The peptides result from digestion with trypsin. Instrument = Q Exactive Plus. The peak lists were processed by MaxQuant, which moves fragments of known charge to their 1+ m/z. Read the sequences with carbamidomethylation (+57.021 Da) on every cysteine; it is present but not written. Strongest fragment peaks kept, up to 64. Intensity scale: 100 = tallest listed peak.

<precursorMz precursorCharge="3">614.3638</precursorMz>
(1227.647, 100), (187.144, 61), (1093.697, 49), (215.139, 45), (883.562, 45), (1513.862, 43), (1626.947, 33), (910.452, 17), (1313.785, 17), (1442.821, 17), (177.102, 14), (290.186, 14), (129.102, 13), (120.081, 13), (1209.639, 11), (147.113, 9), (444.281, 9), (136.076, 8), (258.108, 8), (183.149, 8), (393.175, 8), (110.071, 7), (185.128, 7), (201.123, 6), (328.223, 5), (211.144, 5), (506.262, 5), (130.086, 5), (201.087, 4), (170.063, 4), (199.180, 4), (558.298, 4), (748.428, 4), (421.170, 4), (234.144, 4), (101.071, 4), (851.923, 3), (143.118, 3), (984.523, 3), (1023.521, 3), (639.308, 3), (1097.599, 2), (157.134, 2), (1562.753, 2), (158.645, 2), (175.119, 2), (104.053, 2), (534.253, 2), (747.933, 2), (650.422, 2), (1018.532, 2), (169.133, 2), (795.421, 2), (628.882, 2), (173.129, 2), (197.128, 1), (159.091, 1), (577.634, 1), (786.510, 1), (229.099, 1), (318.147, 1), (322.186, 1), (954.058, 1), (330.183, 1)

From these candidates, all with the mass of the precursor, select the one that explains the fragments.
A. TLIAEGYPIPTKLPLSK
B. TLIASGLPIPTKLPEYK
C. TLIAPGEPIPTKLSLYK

A.

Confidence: firm
Fragment assignments: 147.113 y1, 234.144 y2, 444.281 y4, 786.510 y7, 883.562 y8, 1093.697 y10, 628.882 y11++, 1313.785 y12, 1442.821 y13, 1513.862 y14, 1626.947 y15, 215.139 b2, 328.223 b3, 747.933 b14++, 129.102 y1-H2O, 130.086 y1-NH3, 748.428 y14-H2O++, 197.128 b2-H2O, 187.144 a2, 157.134 int. IA-CO, 173.129 int. LS-CO, 183.149 int. PI-CO, 185.128 int. IA, 201.087 int. AE, 201.123 int. LS, 211.144 int. PI, 258.108 int. AEG, 318.147 int. GYP, 421.170 int. AEGY, 650.422 int. PIPTKL, 136.076 imm Y